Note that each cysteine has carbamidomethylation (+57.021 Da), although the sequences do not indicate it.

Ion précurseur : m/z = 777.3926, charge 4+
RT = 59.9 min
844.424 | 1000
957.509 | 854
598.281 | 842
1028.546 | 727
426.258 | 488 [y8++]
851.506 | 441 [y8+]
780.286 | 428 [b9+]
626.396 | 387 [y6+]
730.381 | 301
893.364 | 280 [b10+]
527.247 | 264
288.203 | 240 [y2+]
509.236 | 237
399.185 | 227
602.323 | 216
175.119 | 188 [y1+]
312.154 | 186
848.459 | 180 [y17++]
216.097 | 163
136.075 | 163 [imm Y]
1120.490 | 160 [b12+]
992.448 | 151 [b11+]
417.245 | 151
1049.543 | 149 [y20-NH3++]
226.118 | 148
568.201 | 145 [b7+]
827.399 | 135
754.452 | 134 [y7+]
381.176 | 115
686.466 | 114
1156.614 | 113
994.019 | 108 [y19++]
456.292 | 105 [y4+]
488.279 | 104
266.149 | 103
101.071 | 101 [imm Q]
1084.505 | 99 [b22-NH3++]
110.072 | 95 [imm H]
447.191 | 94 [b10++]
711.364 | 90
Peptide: (+27.99)-HGSGSGGPDLVQYQPQHGPGLSAPQGLAPLR - outside chance, 20% / HGS(+27.99)GSGGPDLVQYQPQHGPGLSAPQGLAPLR - outside chance, 5% / HGSGS(+27.99)GGPDLVQYQPQHGPGLSAPQGLAPLR - outside chance, 5%
The peaks do not settle the modification site.
Observed mass: 3105.541 Da

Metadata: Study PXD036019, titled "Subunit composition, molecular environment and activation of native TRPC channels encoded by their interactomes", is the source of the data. The study covers Mus musculus and Rattus norvegicus. Experimental condition: material: brain plasma membrane-enriched fraction; genotype: TRPC1 knockout; treatment: affinity purification with anti-TRPC1 antibodies (1A+1B); extract: solubilised in ComplexioLyte CL-91. The proteins underwent trypsin digestion.